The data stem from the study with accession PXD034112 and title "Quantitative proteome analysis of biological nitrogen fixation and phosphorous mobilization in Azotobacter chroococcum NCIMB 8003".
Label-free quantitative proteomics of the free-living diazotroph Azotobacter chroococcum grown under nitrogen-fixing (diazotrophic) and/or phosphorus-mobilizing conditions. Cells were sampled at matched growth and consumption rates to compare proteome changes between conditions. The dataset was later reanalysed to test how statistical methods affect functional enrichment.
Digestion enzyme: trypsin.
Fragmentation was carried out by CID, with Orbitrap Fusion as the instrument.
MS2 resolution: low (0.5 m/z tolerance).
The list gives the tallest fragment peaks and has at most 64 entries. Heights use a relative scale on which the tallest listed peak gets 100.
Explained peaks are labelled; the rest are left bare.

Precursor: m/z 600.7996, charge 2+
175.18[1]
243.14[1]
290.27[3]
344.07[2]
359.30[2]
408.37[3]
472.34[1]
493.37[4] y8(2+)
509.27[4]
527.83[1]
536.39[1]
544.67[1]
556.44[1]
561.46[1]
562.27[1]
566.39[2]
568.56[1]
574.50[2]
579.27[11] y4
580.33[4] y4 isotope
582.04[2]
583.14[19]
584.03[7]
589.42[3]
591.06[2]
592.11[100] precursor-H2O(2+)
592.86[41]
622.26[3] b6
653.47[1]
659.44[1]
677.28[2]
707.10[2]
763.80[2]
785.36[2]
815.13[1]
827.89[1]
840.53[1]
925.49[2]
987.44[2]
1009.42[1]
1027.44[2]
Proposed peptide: QSGAYDTFRR (almost certain, 99%)
Chemical formula: C51H77N17O17 | Calculated mass: 1199.5683 Da | Matched intensity: 49% | Backbone bonds with an ion: 2 of 9 | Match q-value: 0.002